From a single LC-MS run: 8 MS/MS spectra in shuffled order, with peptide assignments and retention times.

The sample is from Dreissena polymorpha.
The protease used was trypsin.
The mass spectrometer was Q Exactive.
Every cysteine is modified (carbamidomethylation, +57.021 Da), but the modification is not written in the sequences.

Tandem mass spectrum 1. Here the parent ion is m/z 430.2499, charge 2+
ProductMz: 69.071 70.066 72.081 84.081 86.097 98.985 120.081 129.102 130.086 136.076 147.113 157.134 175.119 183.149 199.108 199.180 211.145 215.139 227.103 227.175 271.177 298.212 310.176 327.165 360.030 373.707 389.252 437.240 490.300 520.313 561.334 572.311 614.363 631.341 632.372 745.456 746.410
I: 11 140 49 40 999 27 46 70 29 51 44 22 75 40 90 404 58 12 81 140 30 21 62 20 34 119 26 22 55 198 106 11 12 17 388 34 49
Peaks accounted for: 147.113 y1 +K, 310.176 y2 +Y, 520.313 y4 +PL, 746.410 y6 +PE, 373.707 y6++, 211.145 b2 +IP, 437.240 b4 +EP, 129.102 y1-H2O, 130.086 y1-NH3, 631.341 y5-H2O, 183.149 a2, 199.108 PE-CO internal, 227.103 PE internal, 70.066 imm(P), 84.081 imm(K-NH3), 86.097 imm(L/I), 136.076 imm(Y)
First choice: IPEPLYK
P(correct): 0.99
tR = 41.5 min

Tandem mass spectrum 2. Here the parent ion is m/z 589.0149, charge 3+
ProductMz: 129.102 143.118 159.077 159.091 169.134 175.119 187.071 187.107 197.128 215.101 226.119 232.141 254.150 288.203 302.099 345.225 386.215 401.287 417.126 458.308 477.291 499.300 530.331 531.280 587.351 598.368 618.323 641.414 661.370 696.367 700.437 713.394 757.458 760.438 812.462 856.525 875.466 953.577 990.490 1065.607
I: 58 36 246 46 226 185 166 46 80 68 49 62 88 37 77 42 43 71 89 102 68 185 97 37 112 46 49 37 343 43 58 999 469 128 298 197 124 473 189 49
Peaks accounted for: 175.119 y1 +R, 232.141 y2 +G, 345.225 y3 +L, 458.308 y4 +L, 587.351 y5 +E, 700.437 y6 +L, 757.458 y7 +G, 856.525 y8 +V, 953.577 y9 +P, 477.291 y9++, 386.215 b4, 499.300 b5 +I, 598.368 b6 +V, 713.394 b7 +D, 812.462 b8 +V, 1065.607 b11 +PVG, 696.367 b7-NH3, 159.077 TG internal, 169.134 VP-CO internal, 187.107 VD-CO internal, 197.128 VP internal, 215.101 VD internal, 254.150 PVG internal
First choice: RTGAIVDVPVGLELLGR
P(correct): 0.99
tR = 76.2 min

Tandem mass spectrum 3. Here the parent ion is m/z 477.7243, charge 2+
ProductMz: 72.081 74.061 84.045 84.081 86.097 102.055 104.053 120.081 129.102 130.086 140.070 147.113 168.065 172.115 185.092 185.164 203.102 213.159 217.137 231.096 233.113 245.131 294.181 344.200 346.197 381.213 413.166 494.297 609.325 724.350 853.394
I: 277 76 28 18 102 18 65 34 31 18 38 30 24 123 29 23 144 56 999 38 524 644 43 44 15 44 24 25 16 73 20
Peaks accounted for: 147.113 y1 +K, 294.181 y2 +F, 381.213 y3 +S, 494.297 y4 +L, 609.325 y5 +D, 724.350 y6 +D, 853.394 y7 +E, 231.096 b2 +TE, 129.102 y1-H2O, 130.086 y1-NH3, 74.061 a1, 203.102 a2, 84.045 imm(E-H2O), 84.081 imm(K-NH3), 86.097 imm(L/I), 102.055 imm(E), 120.081 imm(F)
First choice: TEDDLSFK
P(correct): 0.99
tR = 39.4 min

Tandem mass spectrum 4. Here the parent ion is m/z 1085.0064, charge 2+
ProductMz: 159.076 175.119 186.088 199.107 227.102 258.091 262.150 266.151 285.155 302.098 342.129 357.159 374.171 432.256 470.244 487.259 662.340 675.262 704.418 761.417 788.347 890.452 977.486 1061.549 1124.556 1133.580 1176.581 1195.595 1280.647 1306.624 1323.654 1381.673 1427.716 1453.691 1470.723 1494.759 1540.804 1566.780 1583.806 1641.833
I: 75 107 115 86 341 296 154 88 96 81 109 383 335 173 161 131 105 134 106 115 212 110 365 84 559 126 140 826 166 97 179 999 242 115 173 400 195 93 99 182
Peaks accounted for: 175.119 y1 +R, 262.150 y2 +S, 432.256 y4 +GI, 662.340 y6 +TE, 761.417 y7 +V, 890.452 y8 +E, 977.486 y9 +S, 1124.556 y10 +F, 1195.595 y11 +A, 1381.673 y12 +W, 1494.759 y13 +L, 1641.833 y14 +F, 302.098 b3 +GED, 675.262 b6 +PEF, 788.347 b7 +L, 159.076 a2, 199.107 PE-CO internal, 227.102 PE internal, 342.129 EDP internal, 374.171 PEF internal
First choice: GEDPEFLWAFSEVTEGISR
P(correct): 0.99
tR = 88.5 min

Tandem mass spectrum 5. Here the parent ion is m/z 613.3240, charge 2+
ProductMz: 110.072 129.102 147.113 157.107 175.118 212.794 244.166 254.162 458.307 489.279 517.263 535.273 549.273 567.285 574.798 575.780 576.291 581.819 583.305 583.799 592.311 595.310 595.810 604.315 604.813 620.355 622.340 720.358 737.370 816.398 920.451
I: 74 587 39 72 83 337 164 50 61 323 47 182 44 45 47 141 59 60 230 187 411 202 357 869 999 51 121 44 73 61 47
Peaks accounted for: 175.118 y1 +R, 489.279 y5, 604.315 y6 +D, 816.398 y8 +PD, 535.273 y10++ +PR, 254.162 b2 +RP, 622.340 b5 +RPD, 737.370 b6 +D, 157.107 y1-H2O, 517.263 b10-H2O++, 604.813 precursor-NH3++
First choice: RPRPDDGLSGR
P(correct): 0.99
tR = 13.8 min

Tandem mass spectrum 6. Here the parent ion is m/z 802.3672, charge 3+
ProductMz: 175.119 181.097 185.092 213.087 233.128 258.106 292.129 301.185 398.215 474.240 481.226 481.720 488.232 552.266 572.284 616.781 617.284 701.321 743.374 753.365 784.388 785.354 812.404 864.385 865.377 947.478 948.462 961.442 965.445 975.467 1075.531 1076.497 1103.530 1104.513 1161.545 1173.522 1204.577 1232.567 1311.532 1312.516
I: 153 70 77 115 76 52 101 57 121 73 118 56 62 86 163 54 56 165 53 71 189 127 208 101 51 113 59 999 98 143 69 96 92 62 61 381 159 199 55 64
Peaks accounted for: 175.119 y1 +R, 572.284 y4 +AYY, 701.321 y5 +E, 864.385 y6 +Y, 961.442 y7 +P, 481.226 y7++, 1173.522 y9 +PD, 398.215 b4, 812.404 b8, 975.467 b9 +Y, 488.232 b9++, 1103.530 b10 +Q, 552.266 b10++, 1232.567 b11 +E, 616.781 b11++, 947.478 a9, 1075.531 a10, 1204.577 a11, 185.092 PS internal, 213.087 PD internal, 292.129 YQ internal, 617.284 b11++ isotope
First choice: GPSRPPGYYQEPDPYEAYYR
P(correct): 0.99
tR = 51.4 min

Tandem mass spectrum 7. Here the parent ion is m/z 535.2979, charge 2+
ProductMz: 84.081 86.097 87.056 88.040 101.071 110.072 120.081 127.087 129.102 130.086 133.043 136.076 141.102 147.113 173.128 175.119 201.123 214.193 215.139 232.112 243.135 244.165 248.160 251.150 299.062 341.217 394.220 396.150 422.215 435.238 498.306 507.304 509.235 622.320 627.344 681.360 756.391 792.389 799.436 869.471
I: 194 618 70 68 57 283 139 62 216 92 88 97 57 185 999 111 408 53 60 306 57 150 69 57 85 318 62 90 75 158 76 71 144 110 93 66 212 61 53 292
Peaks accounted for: 147.113 y1 +K, 248.160 y2 +T, 498.306 y4 +HI, 627.344 y5 +E, 756.391 y6 +E, 869.471 y7 +L, 435.238 y7++, 201.123 b2 +SL, 129.102 y1-H2O, 130.086 y1-NH3, 173.128 a2, 215.139 IT internal, 243.135 LE internal, 251.150 HI internal, 396.150 EEH internal, 509.235 LEEH internal, 84.081 imm(K-NH3), 86.097 imm(L/I), 110.072 imm(H)
First choice: SLLEEHITK
P(correct): 0.99
tR = 35.0 min

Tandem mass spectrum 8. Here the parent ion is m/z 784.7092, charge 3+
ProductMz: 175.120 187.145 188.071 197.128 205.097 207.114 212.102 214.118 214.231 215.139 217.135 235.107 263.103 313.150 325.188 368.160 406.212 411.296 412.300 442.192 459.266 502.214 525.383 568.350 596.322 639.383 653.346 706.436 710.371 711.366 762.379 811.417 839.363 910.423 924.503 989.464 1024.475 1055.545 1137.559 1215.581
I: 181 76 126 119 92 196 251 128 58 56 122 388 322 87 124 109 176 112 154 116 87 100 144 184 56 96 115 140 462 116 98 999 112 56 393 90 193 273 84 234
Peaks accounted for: 175.120 y1 +R, 459.266 y4 +NLG, 596.322 y5 +H, 653.346 y6 +G, 710.371 y7 +G, 811.417 y8 +T, 406.212 y8++, 924.503 y9 +I, 1055.545 y10 +M, 1215.581 y11 +C, 263.103 b2 +DF, 910.423 b8, 1024.475 b9 +N, 1137.559 b10 +L, 235.107 a2, 187.145 IT-CO internal, 197.128 IT-H2O internal, 215.139 IT internal
First choice: DFIKFDSGNLCMITGGHNLGR
P(correct): 0.99
tR = 72.2 min